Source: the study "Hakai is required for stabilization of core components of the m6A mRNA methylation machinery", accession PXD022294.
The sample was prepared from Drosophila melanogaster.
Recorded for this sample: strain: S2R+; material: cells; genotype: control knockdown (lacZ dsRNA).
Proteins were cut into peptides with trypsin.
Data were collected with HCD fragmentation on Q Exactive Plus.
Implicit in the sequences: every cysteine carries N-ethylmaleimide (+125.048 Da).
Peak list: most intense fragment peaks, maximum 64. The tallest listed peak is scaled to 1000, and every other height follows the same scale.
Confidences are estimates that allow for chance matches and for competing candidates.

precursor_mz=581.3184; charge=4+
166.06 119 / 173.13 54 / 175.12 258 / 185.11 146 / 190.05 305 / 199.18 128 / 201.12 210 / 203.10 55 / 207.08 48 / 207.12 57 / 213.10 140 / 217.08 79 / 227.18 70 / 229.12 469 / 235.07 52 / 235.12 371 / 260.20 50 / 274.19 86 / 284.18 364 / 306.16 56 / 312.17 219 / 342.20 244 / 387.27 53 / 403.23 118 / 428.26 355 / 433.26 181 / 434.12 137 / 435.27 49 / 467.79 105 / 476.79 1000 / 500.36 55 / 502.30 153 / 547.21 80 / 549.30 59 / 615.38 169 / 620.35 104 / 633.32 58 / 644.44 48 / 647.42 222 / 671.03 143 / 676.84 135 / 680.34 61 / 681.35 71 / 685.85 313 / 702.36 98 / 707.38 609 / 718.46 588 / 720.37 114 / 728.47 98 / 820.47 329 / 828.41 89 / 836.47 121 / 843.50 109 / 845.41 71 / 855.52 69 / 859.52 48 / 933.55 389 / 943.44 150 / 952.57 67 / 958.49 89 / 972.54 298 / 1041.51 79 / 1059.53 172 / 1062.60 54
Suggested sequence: [Delta:H(2)C(2)]-VWTTHPEHLKDPHAFLVLR
How sure: high, 85%
Also possible: none
Modified residues: an acetaldehyde adduct on the N-terminus
Precursor error: +0.5 ppm
Cleavages seen: 9 of 18
From protein: leucine--tRNA ligase (LeuRS-m, Q9VZ82)
Protein positions: 275-293
Residues the ladder does not order: V1-W2, T3-H5, P6-D11, V17-L18
Peak annotations:
m/z 175.12: y1
m/z 284.18: a2
m/z 306.16: int PHA
m/z 312.17: b2
m/z 387.27: y3
m/z 428.26: y7(2+)
m/z 476.79: y8(2+)
m/z 500.36: y4
m/z 633.32: b5-H2O
m/z 647.42: y5
m/z 671.03: y17(3+)
m/z 676.84: b11-H2O(2+)
m/z 685.85: b11(2+)
m/z 718.46: y6
m/z 720.37: int PEHLKD
m/z 836.47: y14(2+)
m/z 855.52: y7
m/z 952.57: y8